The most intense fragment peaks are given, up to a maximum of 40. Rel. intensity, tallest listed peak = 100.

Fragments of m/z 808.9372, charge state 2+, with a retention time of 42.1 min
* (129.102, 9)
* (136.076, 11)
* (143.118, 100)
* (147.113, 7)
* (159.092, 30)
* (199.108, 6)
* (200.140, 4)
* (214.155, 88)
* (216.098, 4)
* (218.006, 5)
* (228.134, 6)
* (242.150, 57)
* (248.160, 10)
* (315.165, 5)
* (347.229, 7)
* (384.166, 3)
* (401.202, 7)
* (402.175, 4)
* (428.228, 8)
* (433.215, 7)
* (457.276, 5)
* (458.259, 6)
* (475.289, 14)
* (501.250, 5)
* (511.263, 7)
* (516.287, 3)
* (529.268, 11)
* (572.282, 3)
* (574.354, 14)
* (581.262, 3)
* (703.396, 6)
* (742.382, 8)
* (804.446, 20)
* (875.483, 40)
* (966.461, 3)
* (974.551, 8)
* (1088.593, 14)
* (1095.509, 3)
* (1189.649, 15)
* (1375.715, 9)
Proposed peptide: [Carbamidomethyl]-LAWTNVATEVQVTK [65%]; none of these [35%]
Measured neutral mass: 1615.860 Da
Peak annotations: 129.102 [y1-H2O], 143.118 [a1], 147.113 [y1], 159.092 [immonium W], 200.140 [int(VQ-CO)], 214.155 [a2], 216.098 [int(TN)], 228.134 [int(VQ)], 242.150 [b2], 248.160 [y2], 315.165 [int(TNV)], 347.229 [y3], 384.166 [int(WTN-H2O)], 401.202 [int(VATE)], 402.175 [int(WTN)], 428.228 [b3], 457.276 [y4-H2O], 458.259 [y4-NH3], 475.289 [y4], 511.263 [b4-H2O], 574.354 [y5], 703.396 [y6], 742.382 [b6], 804.446 [y7], 875.483 [y8], 974.551 [y9], 1088.593 [y10], 1189.649 [y11], 1375.715 [y12]

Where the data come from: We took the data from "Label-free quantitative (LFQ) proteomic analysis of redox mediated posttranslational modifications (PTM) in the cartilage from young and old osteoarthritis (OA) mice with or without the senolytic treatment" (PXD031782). Material from Mus musculus was analysed. The sample: strain: C57BL/6; material: knee joint cartilage; health: osteoarthritis (anterior cruciate ligament transection). The enzyme used for digestion was trypsin. Instrument for these spectra: Q Exactive HF.